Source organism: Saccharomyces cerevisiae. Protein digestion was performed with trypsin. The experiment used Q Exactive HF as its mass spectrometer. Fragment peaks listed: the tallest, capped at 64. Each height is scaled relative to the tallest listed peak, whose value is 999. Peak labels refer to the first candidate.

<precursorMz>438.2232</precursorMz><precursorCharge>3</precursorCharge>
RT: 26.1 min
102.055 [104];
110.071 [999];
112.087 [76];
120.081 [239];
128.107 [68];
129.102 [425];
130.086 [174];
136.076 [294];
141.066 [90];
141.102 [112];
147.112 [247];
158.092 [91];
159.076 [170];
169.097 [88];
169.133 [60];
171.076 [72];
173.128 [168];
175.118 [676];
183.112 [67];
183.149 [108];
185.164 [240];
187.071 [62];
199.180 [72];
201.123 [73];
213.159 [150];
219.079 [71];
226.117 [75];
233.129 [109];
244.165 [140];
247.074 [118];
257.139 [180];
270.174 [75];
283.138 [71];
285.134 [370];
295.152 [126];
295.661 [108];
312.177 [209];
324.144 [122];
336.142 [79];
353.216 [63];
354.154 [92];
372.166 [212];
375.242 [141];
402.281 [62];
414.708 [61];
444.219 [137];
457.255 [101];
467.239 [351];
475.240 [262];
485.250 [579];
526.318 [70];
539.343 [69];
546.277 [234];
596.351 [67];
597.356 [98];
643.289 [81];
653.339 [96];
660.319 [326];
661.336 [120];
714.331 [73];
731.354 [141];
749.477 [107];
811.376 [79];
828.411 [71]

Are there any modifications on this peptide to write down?
No, there is none to report.

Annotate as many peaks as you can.
y1 175.118
y2 312.177
y3 475.240
y4 546.277
y5 660.319
y6 731.354
y7 828.411
y7^2 414.708
b2 285.134
b3 372.166
b4 485.250
b6 653.339
y1-NH3 158.092
y2-NH3 295.152
y5-NH3 643.289
y6-NH3 714.331
y7-NH3 811.376
b3-H2O 354.154
b4-H2O 467.239
a2 257.139
a4 457.255
int PA-CO 141.102
int PA 169.097
int SL-CO 173.128
int SL-H2O 183.112
int SL 201.123
int PAN 283.138
imm. H 110.071
imm. R-NH3 112.087
imm. F 120.081
imm. Y 136.076

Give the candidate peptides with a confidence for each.
HFSLPANAYHR - 99%

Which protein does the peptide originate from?
Suppressor protein MPT5 (MPT5, P39016), residues 660 to 670.

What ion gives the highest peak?
m/z 110.071 is labelled imm. H, which refers to the immonium ion of histidine.